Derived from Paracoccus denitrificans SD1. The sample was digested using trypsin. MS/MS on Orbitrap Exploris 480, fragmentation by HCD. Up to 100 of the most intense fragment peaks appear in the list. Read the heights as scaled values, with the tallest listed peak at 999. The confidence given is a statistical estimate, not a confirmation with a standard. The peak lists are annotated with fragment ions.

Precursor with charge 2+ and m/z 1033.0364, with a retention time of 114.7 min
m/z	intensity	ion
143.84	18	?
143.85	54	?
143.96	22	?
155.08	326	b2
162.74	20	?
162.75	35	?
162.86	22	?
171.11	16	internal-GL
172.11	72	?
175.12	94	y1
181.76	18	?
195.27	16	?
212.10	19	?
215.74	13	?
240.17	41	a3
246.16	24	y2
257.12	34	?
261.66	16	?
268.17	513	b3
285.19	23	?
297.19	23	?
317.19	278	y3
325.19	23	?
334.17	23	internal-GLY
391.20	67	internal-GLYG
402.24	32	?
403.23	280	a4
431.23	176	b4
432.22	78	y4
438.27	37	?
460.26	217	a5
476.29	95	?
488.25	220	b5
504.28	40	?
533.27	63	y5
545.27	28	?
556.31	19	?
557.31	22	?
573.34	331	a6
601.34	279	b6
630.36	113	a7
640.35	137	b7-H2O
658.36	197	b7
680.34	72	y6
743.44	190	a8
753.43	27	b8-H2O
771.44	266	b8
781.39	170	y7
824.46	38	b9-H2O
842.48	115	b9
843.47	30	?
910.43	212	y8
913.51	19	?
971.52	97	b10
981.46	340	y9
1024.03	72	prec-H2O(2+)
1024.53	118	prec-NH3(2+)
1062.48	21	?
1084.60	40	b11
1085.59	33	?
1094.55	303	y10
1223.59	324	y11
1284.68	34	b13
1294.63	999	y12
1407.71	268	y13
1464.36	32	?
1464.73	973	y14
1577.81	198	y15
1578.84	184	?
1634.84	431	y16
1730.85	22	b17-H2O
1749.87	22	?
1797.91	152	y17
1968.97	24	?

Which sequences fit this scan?
PGLYGLGIAELAETFTDAAR
P(correct): 0.99

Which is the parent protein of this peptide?
Cobaltochelatase CobN subunit (Pden_2532, A1B525), residues 837 to 856.

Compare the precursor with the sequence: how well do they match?
The error is +2.7 ppm relative to the theoretical m/z of 1033.0337.

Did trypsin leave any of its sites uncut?
No missed sites.

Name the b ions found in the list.
b2, b3, b4, b5, b6, b7, b8, b9, b10, b11 and b13.